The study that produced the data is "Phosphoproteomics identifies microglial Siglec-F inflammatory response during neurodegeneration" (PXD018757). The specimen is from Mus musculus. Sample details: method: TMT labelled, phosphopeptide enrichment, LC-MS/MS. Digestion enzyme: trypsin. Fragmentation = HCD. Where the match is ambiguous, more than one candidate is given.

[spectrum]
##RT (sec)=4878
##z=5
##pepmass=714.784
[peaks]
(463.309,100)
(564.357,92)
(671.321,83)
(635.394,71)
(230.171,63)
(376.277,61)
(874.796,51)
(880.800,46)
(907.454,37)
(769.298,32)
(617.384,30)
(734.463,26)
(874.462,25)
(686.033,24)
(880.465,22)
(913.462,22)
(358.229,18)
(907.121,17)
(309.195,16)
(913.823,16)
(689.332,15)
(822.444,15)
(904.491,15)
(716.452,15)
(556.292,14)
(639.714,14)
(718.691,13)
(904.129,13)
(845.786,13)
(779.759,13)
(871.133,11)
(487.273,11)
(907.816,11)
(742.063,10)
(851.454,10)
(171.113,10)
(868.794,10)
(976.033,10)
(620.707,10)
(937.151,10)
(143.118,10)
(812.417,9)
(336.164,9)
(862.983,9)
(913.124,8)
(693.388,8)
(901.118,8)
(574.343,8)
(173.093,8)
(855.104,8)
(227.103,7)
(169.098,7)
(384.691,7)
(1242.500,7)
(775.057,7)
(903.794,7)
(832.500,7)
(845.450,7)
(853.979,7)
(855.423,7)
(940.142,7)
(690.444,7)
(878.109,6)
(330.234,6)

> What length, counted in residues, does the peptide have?
The peptide has 24 residues.

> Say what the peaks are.
143.118 internal VA-CO | 169.098 internal PA | 171.113 internal VA | 173.093 internal AT | 227.103 internal PE | 230.171 intact tag | 309.195 y4-H2O++ | 330.234 a1 | 358.229 b1 | 376.277 y1 | 463.309 y2 | 487.273 b2 | 556.292 b3-H3PO4 | 564.357 y3 | 617.384 y4-H2O | 635.394 y4 | 671.321 b4-H3PO4 | 716.452 y5-H2O | 718.691 b12+++ | 734.463 y5 | 769.298 b4 | 812.417 b15+++ | 855.104 b16+++ | 913.124 b18+++ | 913.462 b18+++ iso1 | 1242.500 b9-H3PO4

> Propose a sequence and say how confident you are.
#1 [TMT6plex]-QES[Phospho]DPEDDDVK[TMT6plex]K[TMT6plex]PALQSSVVATSK[TMT6plex] (confidence 0.99)

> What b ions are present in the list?
b1, b2, b4, b12, b15, b16 and b18.